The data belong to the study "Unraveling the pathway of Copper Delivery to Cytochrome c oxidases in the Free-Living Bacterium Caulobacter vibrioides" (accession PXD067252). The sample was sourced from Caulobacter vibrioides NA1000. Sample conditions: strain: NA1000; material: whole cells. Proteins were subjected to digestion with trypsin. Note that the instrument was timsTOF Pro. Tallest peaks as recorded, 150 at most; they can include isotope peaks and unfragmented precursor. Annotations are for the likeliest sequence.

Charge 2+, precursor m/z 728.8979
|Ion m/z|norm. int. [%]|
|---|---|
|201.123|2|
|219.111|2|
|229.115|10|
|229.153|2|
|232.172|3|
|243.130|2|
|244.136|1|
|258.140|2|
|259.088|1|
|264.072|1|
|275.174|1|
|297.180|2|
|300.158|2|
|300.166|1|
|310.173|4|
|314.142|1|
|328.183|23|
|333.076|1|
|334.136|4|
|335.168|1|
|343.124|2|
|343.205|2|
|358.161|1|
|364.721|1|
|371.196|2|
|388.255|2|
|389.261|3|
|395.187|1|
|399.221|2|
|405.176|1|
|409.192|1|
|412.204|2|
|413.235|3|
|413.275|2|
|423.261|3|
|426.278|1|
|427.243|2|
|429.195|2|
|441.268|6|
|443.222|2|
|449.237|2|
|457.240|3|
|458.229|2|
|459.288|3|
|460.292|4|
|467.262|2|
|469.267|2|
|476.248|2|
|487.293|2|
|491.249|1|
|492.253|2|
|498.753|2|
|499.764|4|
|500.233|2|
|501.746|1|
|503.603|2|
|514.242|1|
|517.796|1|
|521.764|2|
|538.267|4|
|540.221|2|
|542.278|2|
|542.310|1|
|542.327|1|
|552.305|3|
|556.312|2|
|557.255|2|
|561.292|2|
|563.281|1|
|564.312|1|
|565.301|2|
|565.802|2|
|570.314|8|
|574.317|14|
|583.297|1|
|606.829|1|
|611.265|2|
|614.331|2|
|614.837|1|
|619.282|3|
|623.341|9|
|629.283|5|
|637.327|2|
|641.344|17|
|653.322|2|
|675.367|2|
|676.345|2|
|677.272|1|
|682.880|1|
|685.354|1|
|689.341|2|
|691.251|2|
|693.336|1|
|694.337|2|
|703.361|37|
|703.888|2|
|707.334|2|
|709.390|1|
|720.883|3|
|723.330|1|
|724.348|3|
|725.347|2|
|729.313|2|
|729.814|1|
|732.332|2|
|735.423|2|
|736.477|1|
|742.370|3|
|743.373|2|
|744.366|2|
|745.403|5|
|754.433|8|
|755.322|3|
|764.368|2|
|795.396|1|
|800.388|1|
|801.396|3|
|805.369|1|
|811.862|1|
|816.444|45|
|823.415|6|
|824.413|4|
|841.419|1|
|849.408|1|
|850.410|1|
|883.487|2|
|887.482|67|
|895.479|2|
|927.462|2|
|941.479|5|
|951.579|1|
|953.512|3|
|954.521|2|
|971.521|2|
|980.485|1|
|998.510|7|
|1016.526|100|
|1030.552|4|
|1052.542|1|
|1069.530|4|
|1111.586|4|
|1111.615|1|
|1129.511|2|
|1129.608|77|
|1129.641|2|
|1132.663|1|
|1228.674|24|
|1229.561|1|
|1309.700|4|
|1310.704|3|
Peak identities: a2+ 201.123; b2+ 229.115; y2-NH3+ 258.140; y2+ 275.174; b3-H2O+ 310.173; b3+ 328.183; int. IED 358.161; y3+ 388.255; int. VIEA 413.235; a4+ 413.275; b4-H2O+ 423.261; int. AIED 429.195; b4+ 441.268; y4+ 459.288; y9-H2O++ 499.764; b5-H2O+ 552.305; y5-H2O+ 556.312; y10++ 565.301; y10++ M+1 565.802; b5+ 570.314; y5+ 574.317; b6-H2O+ 623.341; b6+ 641.344; y6-H2O+ 685.354; y6+ 703.361; b7+ 754.433; y7+ 816.444; b8+ 883.487; y8+ 887.482; b9-H2O+ 980.485; b9+ 998.510; y9+ 1016.526; b10+ 1069.530; y10-H2O+ 1111.586; y10+ 1129.608; y11+ 1228.674
Assignment: EVVIEAIEDALQK (0.99)
Mods: none; Molecular formula: C64H109N15O23; Monoisotopic mass: 1455.7821 Da; Precursor mass error: -0.6 ppm; Bonds covered: 10 of 12